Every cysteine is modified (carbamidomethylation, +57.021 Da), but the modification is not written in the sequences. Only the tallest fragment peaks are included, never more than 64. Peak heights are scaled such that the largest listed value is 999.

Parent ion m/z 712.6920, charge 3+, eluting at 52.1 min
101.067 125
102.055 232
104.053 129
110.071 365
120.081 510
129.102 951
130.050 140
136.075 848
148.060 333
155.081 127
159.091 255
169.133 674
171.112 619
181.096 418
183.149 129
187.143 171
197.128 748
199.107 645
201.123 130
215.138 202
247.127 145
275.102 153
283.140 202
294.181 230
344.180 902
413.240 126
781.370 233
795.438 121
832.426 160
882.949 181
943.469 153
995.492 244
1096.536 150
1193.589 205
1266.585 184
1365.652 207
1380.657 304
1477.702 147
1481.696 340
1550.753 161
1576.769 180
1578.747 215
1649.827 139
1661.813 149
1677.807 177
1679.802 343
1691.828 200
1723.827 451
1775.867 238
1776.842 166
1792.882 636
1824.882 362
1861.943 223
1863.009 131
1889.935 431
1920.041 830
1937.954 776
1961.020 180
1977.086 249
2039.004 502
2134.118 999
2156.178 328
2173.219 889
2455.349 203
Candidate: PTITPREPWDGKDGELPVE (very high)
Modified residues: none
Calculated mass: 2135.0535 Da
Precursor mass error: +0.3 ppm
Intensity explained: 41%
Cleavages seen: 11 of 18
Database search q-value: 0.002
Organism: Mus musculus
Order not shown by the fragments: P5-E7, P8-D10, G11-G14
Fragment assignments:
102.055 E immonium
130.050 y1-H2O
148.060 y1
159.091 W immonium
171.112 a2
181.096 b2-H2O
199.107 b2
247.127 y2
294.181 b3-H2O
344.180 y3
413.240 b4
795.438 b7
943.469 y9
1193.589 b10
1550.753 b14
1679.802 b15
1723.827 y15
1775.867 b16-NH3
1792.882 b16
1824.882 y16
1861.943 a17
1889.935 b17
1937.954 y17
2039.004 y18

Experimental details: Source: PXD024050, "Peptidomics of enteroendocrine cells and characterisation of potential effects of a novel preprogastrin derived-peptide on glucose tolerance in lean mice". Species of origin: Mus musculus. Undigested sample; no protease applied. MS instrument: Q Exactive.